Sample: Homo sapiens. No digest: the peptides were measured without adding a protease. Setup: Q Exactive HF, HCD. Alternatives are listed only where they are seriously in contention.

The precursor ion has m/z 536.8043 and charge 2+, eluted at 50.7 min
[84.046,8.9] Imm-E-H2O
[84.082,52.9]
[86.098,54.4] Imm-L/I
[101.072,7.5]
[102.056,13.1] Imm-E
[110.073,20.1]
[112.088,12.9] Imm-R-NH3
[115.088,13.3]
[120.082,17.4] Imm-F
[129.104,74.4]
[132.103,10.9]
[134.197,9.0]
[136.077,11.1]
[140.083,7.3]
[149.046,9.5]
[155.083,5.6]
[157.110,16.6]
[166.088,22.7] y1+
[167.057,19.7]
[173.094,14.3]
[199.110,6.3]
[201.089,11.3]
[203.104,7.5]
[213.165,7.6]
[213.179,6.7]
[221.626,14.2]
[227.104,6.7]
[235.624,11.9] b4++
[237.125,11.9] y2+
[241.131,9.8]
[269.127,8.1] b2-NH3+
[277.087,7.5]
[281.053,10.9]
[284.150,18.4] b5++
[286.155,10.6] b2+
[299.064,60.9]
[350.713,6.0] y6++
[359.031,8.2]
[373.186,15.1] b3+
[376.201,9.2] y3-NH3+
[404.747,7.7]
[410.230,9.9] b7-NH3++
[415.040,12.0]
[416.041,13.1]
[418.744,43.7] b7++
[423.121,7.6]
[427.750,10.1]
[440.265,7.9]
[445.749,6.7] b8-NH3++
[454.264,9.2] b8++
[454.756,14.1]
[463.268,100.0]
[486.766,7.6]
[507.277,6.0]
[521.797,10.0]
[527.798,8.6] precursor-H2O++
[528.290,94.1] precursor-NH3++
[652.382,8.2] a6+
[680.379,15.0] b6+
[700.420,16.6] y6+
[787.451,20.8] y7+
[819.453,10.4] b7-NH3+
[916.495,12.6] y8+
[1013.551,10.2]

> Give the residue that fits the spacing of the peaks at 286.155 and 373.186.
The step is 87.031; serine (S) has residue mass 87.032 and matches it.

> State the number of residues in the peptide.
A total of 9 residues.

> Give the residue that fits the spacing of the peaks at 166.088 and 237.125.
gap=71.037; residue=alanine (A); residue mass=71.037

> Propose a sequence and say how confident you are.
RESPPIRAF (confidence 99%)

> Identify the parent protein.
Nuclear receptor corepressor 1 (NCOR1, O75376), residues 1320 to 1328.

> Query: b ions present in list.
b2, b3, b4, b5, b6, b7 and b8.

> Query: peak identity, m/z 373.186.
m/z 373.186 corresponds to b3+, i.e. the first 3 residues (RES), charge 1+.